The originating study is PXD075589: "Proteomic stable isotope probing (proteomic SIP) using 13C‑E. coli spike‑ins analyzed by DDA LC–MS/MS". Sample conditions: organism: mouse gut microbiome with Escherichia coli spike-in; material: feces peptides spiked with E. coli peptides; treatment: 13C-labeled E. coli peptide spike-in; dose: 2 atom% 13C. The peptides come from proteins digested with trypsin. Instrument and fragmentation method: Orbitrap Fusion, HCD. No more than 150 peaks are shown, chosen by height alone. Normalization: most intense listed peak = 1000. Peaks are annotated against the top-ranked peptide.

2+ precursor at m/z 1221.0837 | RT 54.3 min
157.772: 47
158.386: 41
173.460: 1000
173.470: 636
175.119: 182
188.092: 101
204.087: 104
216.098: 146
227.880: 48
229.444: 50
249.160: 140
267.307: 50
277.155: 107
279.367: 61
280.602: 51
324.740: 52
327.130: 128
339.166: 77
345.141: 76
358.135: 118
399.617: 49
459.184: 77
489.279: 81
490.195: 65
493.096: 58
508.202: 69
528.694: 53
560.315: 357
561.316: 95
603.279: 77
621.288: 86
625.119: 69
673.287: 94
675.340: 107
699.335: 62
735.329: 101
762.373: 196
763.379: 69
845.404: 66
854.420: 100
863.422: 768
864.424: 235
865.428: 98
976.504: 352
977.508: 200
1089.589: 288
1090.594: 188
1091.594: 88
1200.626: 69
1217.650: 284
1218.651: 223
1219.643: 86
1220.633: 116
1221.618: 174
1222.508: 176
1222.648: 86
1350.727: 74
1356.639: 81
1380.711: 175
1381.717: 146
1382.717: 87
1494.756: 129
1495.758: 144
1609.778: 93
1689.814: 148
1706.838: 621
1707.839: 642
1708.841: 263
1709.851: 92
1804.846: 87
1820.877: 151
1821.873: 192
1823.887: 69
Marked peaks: 175.119 y1, 489.279 y4, 560.315 y5, 675.340 y6, 762.373 y7, 863.422 y8, 976.504 y9, 1089.589 y10, 1217.650 y11, 1380.711 y12, 1494.756 y13, 1609.778 y14, 1706.838 y15, 1820.877 y16, 277.155 b2, 621.288 b5, 735.329 b6, 845.404 y8-H2O, 1200.626 y11-NH3, 1689.814 y15-NH3, 603.279 b5-H2O, 249.160 a2, 216.098 int(TN), 327.130 int(NPD), 345.141 int(TNE), 358.135 int(NEN), 459.184 int(TNEN), 490.195 int(PDNY), 508.202 int(YTNE), 561.316 y5 M+1, 763.379 y7 M+1, 864.424 y8 M+1, 865.428 y8 M+2, 977.508 y9 M+1, 1090.594 y10 M+1, 1091.594 y10 M+2, 1218.651 y11 M+1, 1381.717 y12 M+1, 1382.717 y12 M+2, 1495.758 y13 M+1, 1707.839 y15 M+1, 1708.841 y15 M+2, 1709.851 y15 M+3, 1821.873 y16 M+1
Best hit: LYTNENPDNYQLITSDASNIR
Estimated confidence: 0.99
Modifications: none; Chemical formula: C104H161N29O39; Cleavage: one end was not made by the enzyme